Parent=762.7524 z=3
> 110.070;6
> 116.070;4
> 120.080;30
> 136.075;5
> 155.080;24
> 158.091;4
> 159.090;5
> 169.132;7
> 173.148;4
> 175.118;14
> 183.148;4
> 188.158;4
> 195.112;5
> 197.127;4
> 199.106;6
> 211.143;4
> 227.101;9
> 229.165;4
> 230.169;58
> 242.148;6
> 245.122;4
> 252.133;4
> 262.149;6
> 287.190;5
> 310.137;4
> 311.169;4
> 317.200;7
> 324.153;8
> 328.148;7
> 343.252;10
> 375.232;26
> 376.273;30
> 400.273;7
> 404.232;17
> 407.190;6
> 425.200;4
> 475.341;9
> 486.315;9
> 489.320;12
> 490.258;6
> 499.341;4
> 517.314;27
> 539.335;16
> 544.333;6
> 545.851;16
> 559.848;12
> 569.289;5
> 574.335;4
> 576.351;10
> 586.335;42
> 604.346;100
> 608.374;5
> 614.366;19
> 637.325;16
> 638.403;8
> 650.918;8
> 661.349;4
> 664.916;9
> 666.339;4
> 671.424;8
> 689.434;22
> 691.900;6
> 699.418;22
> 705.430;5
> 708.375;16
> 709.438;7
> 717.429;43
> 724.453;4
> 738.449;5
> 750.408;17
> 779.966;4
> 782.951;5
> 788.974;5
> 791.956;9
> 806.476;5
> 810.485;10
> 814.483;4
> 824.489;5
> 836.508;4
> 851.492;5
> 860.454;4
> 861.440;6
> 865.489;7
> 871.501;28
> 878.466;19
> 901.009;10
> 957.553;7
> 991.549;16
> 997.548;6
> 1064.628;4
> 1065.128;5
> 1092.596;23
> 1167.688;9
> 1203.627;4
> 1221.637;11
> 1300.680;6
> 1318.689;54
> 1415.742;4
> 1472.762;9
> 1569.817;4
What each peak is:
mz,ion
175.118,y1 +R
262.149,y2 +S
375.232,y3 +I
490.258,y4 +D
637.325,y5 +F
750.408,y6 +I
878.466,y7 +Q
991.549,y8 +L
1092.596,y9 +T
1221.637,y10 +E
1318.689,y11 +P
1415.742,y12 +P
708.375,y12 2+
1472.762,y13 +G
1569.817,y14 +P
317.200,b1 +[+229.1629]-S
404.232,b2 +S
517.314,b3 +I
604.346,b4 +S
717.429,b5 +I
814.483,b6 +P
871.501,b7 +G
158.091,y1-NH3
245.122,y2-NH3
860.454,y7-H2O
861.440,y7-NH3
1203.627,y10-H2O
1300.680,y11-H2O
586.335,b4-H2O
699.418,b5-H2O
489.320,a3
576.351,a4
689.434,a5
155.080,int. PG
183.148,int. IP-CO
195.112,int. PP
199.106,int. PE-CO
211.143,int. IP
227.101,int. PE
242.148,int. LQ
252.133,int. PGP
310.137,int. PET-H2O
324.153,int. PPE
328.148,int. PET
425.200,int. PPET
569.289,int. PETLQ
666.339,int. PPETLQ
120.080,immonium F
230.169,whole tag
Peptide: [+229.1629]-SSISIPGPPETLQIFDISR (secure, 99%)
Modified residues: a TMT 6/10/11-plex tag on the N-terminus
Molecular formula: C100[13C]4H169N24[15N]O32
Error: -5.1 ppm
Matched intensity: 68%
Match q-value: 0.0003
Observed mass: 2285.235 Da
Looks chimeric with: [+229.1629]-GLVDK[+229.1629]FPLFTAVYK[+229.1629] [z=3] - y1 376.273, b2 400.273, b3 499.341, y2 539.335, b4 614.366, y3 638.403, y4 709.438, y5 810.485, y6 957.553, y8 1167.688

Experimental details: Enzyme used for proteolysis: trypsin. Ion dissociation was performed by HCD.